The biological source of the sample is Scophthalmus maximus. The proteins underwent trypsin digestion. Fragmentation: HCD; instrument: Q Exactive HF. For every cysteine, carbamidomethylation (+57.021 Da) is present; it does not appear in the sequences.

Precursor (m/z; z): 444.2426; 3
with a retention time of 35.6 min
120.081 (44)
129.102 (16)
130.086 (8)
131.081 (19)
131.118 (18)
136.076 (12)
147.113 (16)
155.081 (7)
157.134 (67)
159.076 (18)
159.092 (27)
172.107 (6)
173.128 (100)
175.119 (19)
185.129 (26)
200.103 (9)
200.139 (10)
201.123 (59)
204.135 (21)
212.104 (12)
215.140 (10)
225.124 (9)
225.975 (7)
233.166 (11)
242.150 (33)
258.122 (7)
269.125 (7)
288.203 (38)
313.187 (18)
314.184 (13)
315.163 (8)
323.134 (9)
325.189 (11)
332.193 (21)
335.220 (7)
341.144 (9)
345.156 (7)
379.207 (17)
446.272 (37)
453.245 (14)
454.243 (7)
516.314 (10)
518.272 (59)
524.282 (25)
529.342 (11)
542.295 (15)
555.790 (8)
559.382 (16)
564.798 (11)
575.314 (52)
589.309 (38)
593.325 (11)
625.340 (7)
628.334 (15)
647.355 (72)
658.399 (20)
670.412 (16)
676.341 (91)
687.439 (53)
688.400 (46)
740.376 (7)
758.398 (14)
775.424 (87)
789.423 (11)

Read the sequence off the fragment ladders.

Given a precursor m/z of 444.2426 and a charge of 3+, the neutral mass equals 1329.706 Da.

Take water plus a proton (19.018) as the start and read the y series from the C-terminus:
y1 147.113: +128.095 = K
y2 204.135: +57.022 = G
y3 332.193: +128.058 = Q
y4 518.272: +186.079 = W
y5 589.309: +71.037 = A
y6 676.341: +87.032 = S
y7 789.423: +113.082 = L/I
Intact peptide (MH+) less the final y ion: 541.29 = an unresolved gap

b series, N-terminal residue first, counted from a proton (1.007):
b2 185.129: +184.122 = a mass that would fit A + L/I
b3 313.187: +128.058 = Q
b 542.295: +229.108 = a mass that would fit Q + T

Sequence with mass gaps: {184.122}Q{229.108}LSAWQGK. L is written for L/I.

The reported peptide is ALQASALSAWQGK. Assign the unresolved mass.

- AL: calculated 184.121, observed 184.122
- ASA: calculated 229.106, observed 229.108
Calculated mass 1329.704 Da; observed 1329.706 Da.

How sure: 99%
Interpreted peaks: 147.113 y1 | 204.135 y2 | 332.193 y3 | 518.272 y4 | 589.309 y5 | 676.341 y6 | 789.423 y7 | 185.129 b2 | 313.187 b3 | 542.295 b6 | 129.102 y1-H2O | 130.086 y1-NH3 | 314.184 y3-H2O | 315.163 y3-NH3 | 564.798 y11-H2O^2 | 453.245 b5-H2O | 524.282 b6-H2O | 157.134 a2 | 345.156 int. SAW | 159.092 immonium W